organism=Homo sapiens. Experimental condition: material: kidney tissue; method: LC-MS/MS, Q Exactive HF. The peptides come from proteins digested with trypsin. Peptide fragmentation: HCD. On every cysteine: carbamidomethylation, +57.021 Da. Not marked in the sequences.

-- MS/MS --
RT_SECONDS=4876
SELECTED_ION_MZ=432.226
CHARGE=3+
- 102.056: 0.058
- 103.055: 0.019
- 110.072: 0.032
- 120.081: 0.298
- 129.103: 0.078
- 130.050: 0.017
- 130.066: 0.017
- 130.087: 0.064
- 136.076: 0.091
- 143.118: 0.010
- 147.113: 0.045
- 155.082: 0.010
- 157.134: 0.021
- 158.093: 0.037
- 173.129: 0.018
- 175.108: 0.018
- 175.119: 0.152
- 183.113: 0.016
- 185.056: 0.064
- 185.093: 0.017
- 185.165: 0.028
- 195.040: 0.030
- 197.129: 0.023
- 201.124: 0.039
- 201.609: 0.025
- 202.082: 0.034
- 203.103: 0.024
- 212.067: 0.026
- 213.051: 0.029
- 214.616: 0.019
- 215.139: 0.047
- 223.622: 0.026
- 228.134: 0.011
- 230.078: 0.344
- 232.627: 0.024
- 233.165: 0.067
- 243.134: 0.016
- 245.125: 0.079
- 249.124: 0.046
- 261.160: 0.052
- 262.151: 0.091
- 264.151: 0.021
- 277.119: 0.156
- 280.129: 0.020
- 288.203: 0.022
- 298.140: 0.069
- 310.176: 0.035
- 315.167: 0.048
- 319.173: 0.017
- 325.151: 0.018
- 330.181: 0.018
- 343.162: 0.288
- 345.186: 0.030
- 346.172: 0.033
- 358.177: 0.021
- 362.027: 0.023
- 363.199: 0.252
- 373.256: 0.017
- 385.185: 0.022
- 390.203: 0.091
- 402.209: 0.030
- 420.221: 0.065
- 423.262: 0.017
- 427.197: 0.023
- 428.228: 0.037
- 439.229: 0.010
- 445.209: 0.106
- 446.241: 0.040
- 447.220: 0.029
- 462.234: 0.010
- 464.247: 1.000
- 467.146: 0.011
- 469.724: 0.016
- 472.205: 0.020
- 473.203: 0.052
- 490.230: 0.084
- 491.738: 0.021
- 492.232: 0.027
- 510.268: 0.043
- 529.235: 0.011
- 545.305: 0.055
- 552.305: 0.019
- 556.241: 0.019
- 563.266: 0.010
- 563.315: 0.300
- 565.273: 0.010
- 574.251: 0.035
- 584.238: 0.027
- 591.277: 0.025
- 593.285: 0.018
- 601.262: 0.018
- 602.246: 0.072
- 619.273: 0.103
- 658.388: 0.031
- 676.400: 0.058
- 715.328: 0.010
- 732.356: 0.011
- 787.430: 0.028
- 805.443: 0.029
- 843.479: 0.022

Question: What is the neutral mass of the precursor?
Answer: Neutral mass = 3 × (m/z − 1.00728) = 1293.656 Da.

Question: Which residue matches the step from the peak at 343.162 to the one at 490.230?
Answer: The gap equals 147.068 and corresponds to phenylalanine (F), which has a residue mass of 147.068.

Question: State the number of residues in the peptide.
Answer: It contains 11 residues.

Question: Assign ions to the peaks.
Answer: {"y1 +R": 175.12, "y2 +S": 262.15, "y3 +T": 363.20, "y4 +T": 464.25, "y4++": 232.63, "y5 +V": 563.32, "y6 +I": 676.40, "y7 +E": 805.44, "b2 +DN": 230.08, "b3 +L": 343.16, "b4 +F": 490.23, "b5 +E": 619.27, "b6 +I": 732.36, "y1-NH3": 158.09, "y2-NH3": 245.13, "y3-H2O": 345.19, "y3-NH3": 346.17, "y4-H2O": 446.24, "y4-NH3": 447.22, "y4-H2O++": 223.62, "y5-H2O": 545.31, "y6-H2O": 658.39, "y7-H2O": 787.43, "b2-H2O": 212.07, "b2-NH3": 213.05, "b3-H2O": 325.15, "b4-NH3": 473.20, "b5-H2O": 601.26, "b5-NH3": 602.25, "b6-NH3": 715.33, "a2": 202.08, "a3": 315.17, "a4": 462.23, "a5": 591.28, "VT-CO internal": 173.13, "TT-CO internal": 175.11, "VT-H2O internal": 183.11, "TT-H2O internal": 185.09, "VT internal": 201.12, "TT internal": 203.10, "EI-CO internal": 215.14, "NL internal": 228.13, "LF-CO internal": 233.17, "EI internal": 243.13, "FE-CO internal": 249.12, "LF internal": 261.16, "FE internal": 277.12, "LFE internal": 390.20, "E immonium": 102.06, "F immonium": 120.08}

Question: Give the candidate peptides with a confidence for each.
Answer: DNLFEIVTTSR - almost certain

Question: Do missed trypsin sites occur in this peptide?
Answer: No, none.